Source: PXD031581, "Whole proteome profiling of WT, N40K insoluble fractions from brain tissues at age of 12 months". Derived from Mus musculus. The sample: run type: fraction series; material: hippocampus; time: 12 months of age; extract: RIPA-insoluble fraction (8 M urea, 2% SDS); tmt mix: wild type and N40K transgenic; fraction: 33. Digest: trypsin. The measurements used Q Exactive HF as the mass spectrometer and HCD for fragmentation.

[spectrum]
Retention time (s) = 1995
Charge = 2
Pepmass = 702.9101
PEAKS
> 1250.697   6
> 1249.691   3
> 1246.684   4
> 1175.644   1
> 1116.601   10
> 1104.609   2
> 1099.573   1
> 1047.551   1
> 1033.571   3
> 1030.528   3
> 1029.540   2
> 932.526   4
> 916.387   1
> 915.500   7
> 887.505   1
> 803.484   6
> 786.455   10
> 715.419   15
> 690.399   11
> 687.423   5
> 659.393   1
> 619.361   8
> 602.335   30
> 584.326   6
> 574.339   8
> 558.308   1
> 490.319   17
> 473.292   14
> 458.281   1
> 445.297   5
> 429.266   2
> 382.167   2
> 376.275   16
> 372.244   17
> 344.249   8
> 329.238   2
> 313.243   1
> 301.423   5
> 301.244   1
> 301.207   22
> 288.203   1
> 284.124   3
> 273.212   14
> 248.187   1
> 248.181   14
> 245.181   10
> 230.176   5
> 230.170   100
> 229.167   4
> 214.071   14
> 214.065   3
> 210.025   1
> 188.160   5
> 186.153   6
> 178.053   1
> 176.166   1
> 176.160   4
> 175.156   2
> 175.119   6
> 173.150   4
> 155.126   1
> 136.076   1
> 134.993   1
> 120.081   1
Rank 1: [TMT6plex]-AATELAENK[TMT6plex]
How sure: 0.99
Modified residues: a TMT 6/10/11-plex tag on the N-terminus and a TMT 6/10/11-plex tag on K9
Calculated mass: 1403.8026 Da
Precursor error: +2.2 ppm
Share of listed intensity explained: 70%
Protein: Microtubule-actin cross-linking factor 1, isoforms 1/2/3/4 (Macf1, Q9QXZ0)
Position in protein: 3702-3710
Neutral mass: 1403.806 Da
Peak labels: y1 (376.275) | y2 (490.319) | y3 (619.361) | y4 (690.399) | y5 (803.484) | y6 (932.526) | y7 (1033.571) | y8 (1104.609) | b1 (301.207) | b2 (372.244) | b3 (473.292) | b4 (602.335) | b5 (715.419) | b6 (786.455) | b7 (915.500) | b8 (1029.540) | b4-H2O (584.326) | a1 (273.212) | a2 (344.249) | a3 (445.297) | a4 (574.339) | a5 (687.423) | a7 (887.505) | tag ion (230.170)